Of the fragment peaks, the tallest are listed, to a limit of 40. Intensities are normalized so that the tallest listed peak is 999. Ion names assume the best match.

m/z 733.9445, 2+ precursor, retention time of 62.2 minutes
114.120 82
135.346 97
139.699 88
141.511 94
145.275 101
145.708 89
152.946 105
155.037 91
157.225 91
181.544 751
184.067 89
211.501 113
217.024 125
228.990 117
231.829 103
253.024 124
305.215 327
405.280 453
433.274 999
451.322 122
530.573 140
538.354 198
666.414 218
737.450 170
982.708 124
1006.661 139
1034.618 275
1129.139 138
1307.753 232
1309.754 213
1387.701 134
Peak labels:
- 305.215: intact tag
- 405.280: a1
- 433.274: b1
- 451.322: y1
- 538.354: y2
- 666.414: y4
- 737.450: y5
- 1034.618: y8
Putative peptide: [TMTpro]-QPTVAGASK[TMTpro]
Assignment confidence: 0.99
Precursor error: -0.4 ppm
Explained intensity: 45%
Organism: Mus musculus
Observed mass: 1465.874 Da

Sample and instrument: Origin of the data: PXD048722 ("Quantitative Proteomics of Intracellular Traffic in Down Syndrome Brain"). In terms of species, the sample is from Mus musculus. Sample conditions: strain: Ts65Dn x B6C3F1 offspring; material: cerebral cortex synaptic fraction; extract: Triton-insoluble synaptic fraction. The sample was digested using trypsin. Instrument = Orbitrap Fusion.